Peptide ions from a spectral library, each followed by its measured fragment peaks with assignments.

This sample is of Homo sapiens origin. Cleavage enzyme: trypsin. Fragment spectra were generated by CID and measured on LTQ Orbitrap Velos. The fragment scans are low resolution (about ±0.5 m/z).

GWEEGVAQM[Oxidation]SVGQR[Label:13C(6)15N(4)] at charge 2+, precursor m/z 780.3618
mz:369.12 int:4
mz:370.24 int:25 = y(3)
mz:373.26 int:3
mz:454.16 int:4
mz:469.20 int:8 = y(4)
mz:484.21 int:5
mz:486.27 int:3
mz:502.20 int:4 = b(4)
mz:511.13 int:6
mz:512.31 int:4
mz:538.23 int:6 = y(5)-H2O
mz:555.22 int:5
mz:556.17 int:24 = y(5)
mz:557.11 int:4 = y(5) isotope
mz:559.07 int:4 = b(5)
mz:586.17 int:3
mz:594.38 int:9 = y(11)++
mz:608.30 int:9
mz:609.32 int:4
mz:612.36 int:3
mz:613.38 int:7
mz:614.24 int:5
mz:622.41 int:4
mz:627.25 int:4
mz:630.24 int:6 = a(6)
mz:639.24 int:7
mz:640.28 int:14 = b(6)-H2O
mz:641.37 int:8 = b(6)-H2O isotope
mz:658.30 int:15 = b(6)
mz:659.29 int:6 = b(6) isotope
mz:663.39 int:3
mz:684.26 int:4
mz:685.35 int:5
mz:686.33 int:4
mz:689.06 int:5
mz:698.78 int:4
mz:701.29 int:7
mz:703.23 int:41 = y(6)
mz:704.32 int:11 = y(6) isotope
mz:705.29 int:7
mz:711.36 int:10
mz:712.51 int:9
mz:718.18 int:4
mz:722.38 int:5
mz:724.94 int:3
mz:726.09 int:3
mz:728.19 int:5
mz:729.24 int:7 = b(7)
mz:730.37 int:7
mz:736.12 int:7
mz:737.12 int:4
mz:739.79 int:6
mz:743.57 int:3
mz:744.46 int:7
mz:745.18 int:5
mz:746.02 int:11
mz:748.53 int:11
mz:749.59 int:13
mz:750.68 int:14
mz:751.35 int:8
mz:752.27 int:6
mz:753.72 int:5
mz:754.52 int:4
mz:813.42 int:5
mz:814.32 int:5
mz:829.34 int:4
mz:830.35 int:3
mz:831.31 int:33 = y(7)
mz:832.31 int:13 = y(7) isotope
mz:833.30 int:5
mz:838.41 int:11
mz:839.47 int:6
mz:857.36 int:4 = b(8)
mz:858.38 int:4
mz:885.39 int:7
mz:897.34 int:6
mz:898.29 int:8
mz:900.50 int:3
mz:902.31 int:100 = y(8)
mz:903.35 int:40 = y(8) isotope
mz:904.33 int:11
mz:906.69 int:3
mz:1001.38 int:8 = y(9)
mz:1002.37 int:4 = y(9) isotope
mz:1004.40 int:6 = b(9)
mz:1058.41 int:22 = y(10)
mz:1059.43 int:12 = y(10) isotope
mz:1060.36 int:4
mz:1091.29 int:4 = b(10)
mz:1170.40 int:4 = y(11)-NH3
mz:1172.42 int:7 = b(11)-H2O
mz:1173.45 int:7 = b(11)-NH3
mz:1187.43 int:9 = y(11)
mz:1188.49 int:4 = y(11) isotope
mz:1190.42 int:9 = b(11)
mz:1191.38 int:8 = b(11) isotope
mz:1192.35 int:3
mz:1317.53 int:3
mz:1375.42 int:3 = b(13)
mz:1376.47 int:5
Assignment confidence: almost certain

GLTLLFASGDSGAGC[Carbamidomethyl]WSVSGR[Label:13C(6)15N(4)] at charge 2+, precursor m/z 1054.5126
mz:329.28 int:5
mz:428.27 int:5 = y(4)
mz:437.23 int:5
mz:514.23 int:6
mz:515.16 int:16 = y(5)
mz:584.29 int:10
mz:585.24 int:7
mz:596.36 int:6
mz:599.25 int:5
mz:614.35 int:4
mz:617.25 int:6 = a(6)
mz:627.31 int:7 = b(6)-H2O
mz:628.32 int:5
mz:645.32 int:5 = b(6)
mz:682.38 int:5
mz:683.31 int:8 = y(6)-H2O
mz:684.34 int:6
mz:698.48 int:8 = b(7)-H2O
mz:699.54 int:6
mz:701.35 int:11 = y(6)
mz:710.40 int:5
mz:716.40 int:5 = b(7)
mz:727.33 int:8
mz:728.37 int:9
mz:782.43 int:11
mz:783.51 int:5
mz:785.45 int:6 = b(8)-H2O
mz:803.44 int:5 = b(8)
mz:816.09 int:11
mz:860.80 int:9
mz:861.49 int:7
mz:897.64 int:10
mz:898.41 int:4
mz:917.34 int:7
mz:918.35 int:43 = y(8)
mz:919.36 int:10 = y(8) isotope
mz:938.51 int:17
mz:939.58 int:11
mz:989.32 int:12 = y(9)
mz:996.38 int:7
mz:1019.20 int:6
mz:1020.80 int:7
mz:1133.43 int:30 = y(11)
mz:1134.42 int:14 = y(11) isotope
mz:1136.29 int:5
mz:1139.52 int:10
mz:1140.52 int:9
mz:1141.47 int:7
mz:1152.51 int:4
mz:1154.47 int:5
mz:1170.46 int:6
mz:1172.52 int:6 = b(13)-H2O
mz:1173.62 int:5 = b(13)-H2O isotope
mz:1190.54 int:9 = b(13)
mz:1191.57 int:5 = b(13) isotope
mz:1211.61 int:6
mz:1247.56 int:6 = b(14)
mz:1248.48 int:23 = y(12)
mz:1249.43 int:7 = y(12) isotope
mz:1304.46 int:5
mz:1305.46 int:36 = y(13)
mz:1306.45 int:11 = y(13) isotope
mz:1309.60 int:5
mz:1360.56 int:6
mz:1361.62 int:15
mz:1362.60 int:29
mz:1363.60 int:100
mz:1364.63 int:63
mz:1375.46 int:4 = y(14)-NH3
mz:1390.68 int:5
mz:1391.50 int:5
mz:1392.45 int:37 = y(14)
mz:1393.41 int:19 = y(14) isotope
mz:1407.61 int:6 = b(15)
mz:1408.65 int:5 = b(15) isotope
mz:1445.50 int:7 = y(15)-H2O
mz:1446.52 int:6
mz:1462.68 int:6
mz:1463.54 int:26 = y(15)
mz:1464.56 int:8 = y(15) isotope
mz:1490.59 int:5
mz:1491.73 int:7
mz:1492.67 int:16
mz:1493.71 int:13
mz:1524.60 int:5
mz:1575.58 int:5 = b(16)-H2O
mz:1592.62 int:5 = y(16)-H2O
mz:1593.58 int:10 = b(16) or y(16)-NH3
mz:1594.69 int:9
mz:1605.77 int:4
mz:1610.66 int:19 = y(16)
mz:1611.69 int:11 = y(16) isotope
mz:1630.72 int:12
mz:1631.68 int:16
mz:1632.80 int:6
mz:1761.72 int:9 = b(18)-H2O
mz:1762.77 int:11
mz:1779.75 int:12 = b(18)
mz:1780.75 int:25
mz:1866.75 int:4 = b(19)
Assignment confidence: almost certain

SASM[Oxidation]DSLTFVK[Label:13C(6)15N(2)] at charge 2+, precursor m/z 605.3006
mz:254.24 int:9 = y(2)
mz:350.22 int:11
mz:401.24 int:18 = y(3)
mz:456.21 int:10
mz:457.55 int:19
mz:458.35 int:13
mz:482.75 int:17
mz:485.25 int:11
mz:494.25 int:19
mz:502.25 int:35 = y(4)
mz:508.23 int:20 = b(5)
mz:515.36 int:9
mz:516.14 int:7
mz:517.26 int:51
mz:518.54 int:9
mz:522.30 int:8
mz:524.16 int:11
mz:526.07 int:100 = y(9)++
mz:526.74 int:44
mz:530.55 int:12
mz:531.51 int:14
mz:533.46 int:9
mz:535.34 int:12
mz:536.39 int:12
mz:541.26 int:10
mz:542.19 int:8
mz:543.29 int:12
mz:548.29 int:21
mz:552.60 int:19
mz:555.21 int:11
mz:556.31 int:9
mz:558.28 int:8
mz:559.27 int:12
mz:560.08 int:8
mz:561.17 int:9
mz:562.12 int:12
mz:563.51 int:16
mz:564.35 int:24
mz:565.58 int:12
mz:567.34 int:8
mz:568.45 int:12
mz:569.41 int:20
mz:570.21 int:16
mz:571.31 int:10
mz:572.40 int:10
mz:573.41 int:26
mz:574.42 int:14
mz:575.34 int:10
mz:577.24 int:10
mz:578.37 int:24
mz:579.25 int:14
mz:615.30 int:11 = y(5)
mz:637.30 int:13
mz:638.39 int:20
mz:639.38 int:12
mz:642.39 int:16
mz:652.28 int:8
mz:654.21 int:8
mz:659.35 int:9
mz:661.08 int:7
mz:681.61 int:14
mz:690.22 int:9 = b(7)-H2O
mz:702.26 int:46 = y(6)
mz:703.37 int:13 = y(6) isotope
mz:705.41 int:9
mz:707.07 int:10
mz:708.17 int:11 = b(7)
mz:710.48 int:9
mz:711.52 int:12
mz:712.86 int:14
mz:729.28 int:10
mz:742.26 int:11
mz:745.51 int:9
mz:751.08 int:21
mz:752.36 int:20
mz:753.43 int:11
mz:755.38 int:15
mz:756.46 int:13
mz:770.36 int:9
mz:772.05 int:9
mz:773.29 int:17
mz:774.33 int:12
mz:784.27 int:12
mz:791.32 int:9 = b(8)-H2O
mz:792.50 int:10
mz:793.61 int:21
mz:794.45 int:22
mz:795.33 int:8
mz:799.18 int:11
mz:817.38 int:71 = y(7)
mz:818.44 int:34 = y(7) isotope
mz:833.07 int:11
mz:879.38 int:8
mz:956.36 int:10 = b(9)
mz:957.44 int:13
mz:964.33 int:23 = y(8)
mz:1051.33 int:32 = y(9)
mz:1052.34 int:10 = y(9) isotope
mz:1055.37 int:11 = b(10)
mz:1056.30 int:8 = b(10) isotope
Assignment confidence: almost certain

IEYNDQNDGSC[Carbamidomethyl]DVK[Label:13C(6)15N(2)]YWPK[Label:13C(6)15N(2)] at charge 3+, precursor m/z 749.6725
mz:242.99 int:5 = b(2)
mz:438.44 int:4
mz:556.20 int:5
mz:569.51 int:7
mz:578.37 int:5
mz:600.71 int:5
mz:615.28 int:7
mz:628.24 int:32 = y(10)++
mz:640.56 int:5
mz:642.50 int:8
mz:643.54 int:5
mz:644.43 int:6
mz:646.17 int:6
mz:648.41 int:12
mz:652.22 int:5
mz:656.47 int:8
mz:659.07 int:6
mz:663.03 int:7
mz:666.61 int:5
mz:668.31 int:9
mz:669.11 int:21 = y(16)+++
mz:678.91 int:10
mz:681.39 int:5
mz:682.54 int:7
mz:683.36 int:6
mz:685.67 int:9 = y(11)++
mz:686.39 int:6
mz:687.29 int:7
mz:688.45 int:8
mz:690.05 int:6
mz:692.60 int:7
mz:696.50 int:11
mz:697.71 int:8
mz:700.52 int:10
mz:701.37 int:5
mz:703.60 int:6
mz:704.47 int:9
mz:706.27 int:5
mz:707.01 int:5
mz:709.03 int:13
mz:710.77 int:6
mz:711.83 int:10
mz:713.17 int:5
mz:714.44 int:23
mz:715.17 int:24
mz:716.61 int:9
mz:717.70 int:6
mz:719.35 int:9 = y(5)-H2O
mz:720.02 int:6
mz:723.54 int:8
mz:771.52 int:5
mz:775.93 int:6
mz:790.54 int:6
mz:794.36 int:5
mz:797.71 int:7
mz:798.47 int:12
mz:799.36 int:6
mz:806.71 int:7
mz:807.44 int:11
mz:812.05 int:6
mz:820.44 int:5
mz:822.33 int:10
mz:836.97 int:37
mz:840.53 int:5
mz:841.22 int:9
mz:843.61 int:5
mz:845.33 int:4
mz:849.39 int:6
mz:855.87 int:4
mz:857.21 int:5
mz:864.25 int:18 = y(14)++
mz:865.14 int:14
mz:866.12 int:4
mz:870.39 int:5
mz:872.60 int:9
mz:884.13 int:7
mz:898.87 int:6
mz:912.12 int:5
mz:913.53 int:6
mz:918.07 int:4
mz:921.18 int:16
mz:921.98 int:24
mz:932.35 int:5
mz:936.54 int:7
mz:946.54 int:5
mz:957.70 int:7
mz:958.52 int:6
mz:972.39 int:6
mz:982.63 int:5
mz:994.17 int:16 = y(16)-H2O++
mz:995.10 int:9
mz:1003.03 int:100 = y(16)++
mz:1003.83 int:23
mz:1004.46 int:11
mz:1042.62 int:6
mz:1047.44 int:5
mz:1067.22 int:8
mz:1067.93 int:5
mz:1241.66 int:5
mz:1255.58 int:5 = y(10)
Assignment confidence: almost certain

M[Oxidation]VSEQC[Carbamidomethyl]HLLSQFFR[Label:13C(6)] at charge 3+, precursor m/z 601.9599
mz:219.07 int:6 = a(2)
mz:247.18 int:4 = b(2)
mz:362.15 int:2
mz:376.37 int:2
mz:398.56 int:2
mz:399.50 int:2
mz:412.77 int:4
mz:426.43 int:3
mz:445.38 int:2
mz:469.22 int:6
mz:474.10 int:2
mz:475.18 int:5 = y(3)
mz:483.46 int:2
mz:487.17 int:2
mz:492.11 int:2
mz:492.87 int:2
mz:501.33 int:4
mz:509.41 int:2
mz:516.19 int:2
mz:519.24 int:2
mz:524.22 int:2
mz:525.51 int:2
mz:527.52 int:4
mz:528.48 int:6
mz:534.91 int:2
mz:542.60 int:3
mz:543.63 int:4
mz:547.01 int:2
mz:548.08 int:2
mz:548.98 int:2
mz:553.48 int:2
mz:554.49 int:2
mz:556.39 int:15
mz:557.37 int:2
mz:558.29 int:2
mz:560.49 int:3
mz:565.02 int:2
mz:566.21 int:2
mz:567.22 int:2
mz:568.54 int:2
mz:570.74 int:4
mz:571.48 int:2
mz:574.66 int:12
mz:575.45 int:4
mz:595.29 int:2
mz:610.23 int:2
mz:628.45 int:2
mz:636.17 int:2
mz:645.35 int:2
mz:654.38 int:2
mz:659.32 int:2
mz:662.54 int:6
mz:663.47 int:4
mz:671.58 int:5
mz:672.51 int:3
mz:673.42 int:2
mz:675.72 int:2
mz:684.31 int:2
mz:690.32 int:18 = y(5)
mz:691.34 int:5 = y(5) isotope
mz:692.47 int:2
mz:695.48 int:2
mz:700.83 int:2
mz:702.24 int:6
mz:703.28 int:2
mz:723.17 int:5
mz:726.96 int:9 = y(11)-H2O++
mz:735.68 int:4
mz:736.41 int:5
mz:744.60 int:2
mz:752.41 int:2
mz:758.31 int:3
mz:759.28 int:5
mz:760.33 int:2
mz:761.47 int:2
mz:770.44 int:5
mz:771.42 int:5
mz:772.50 int:2
mz:777.60 int:2
mz:779.49 int:100 = y(12)++
mz:780.37 int:19
mz:783.99 int:2
mz:788.04 int:3
mz:803.37 int:14 = y(6)
mz:804.39 int:6 = y(6) isotope
mz:807.31 int:2
mz:817.38 int:3
mz:820.47 int:2
mz:825.17 int:5
mz:826.02 int:2
mz:829.00 int:10 = y(13)++
mz:829.80 int:2
mz:833.98 int:16
mz:834.81 int:8
mz:864.38 int:2
mz:916.43 int:5 = y(7)
mz:958.59 int:3
mz:959.48 int:3
mz:987.52 int:3
mz:1053.67 int:2
Assignment confidence: almost certain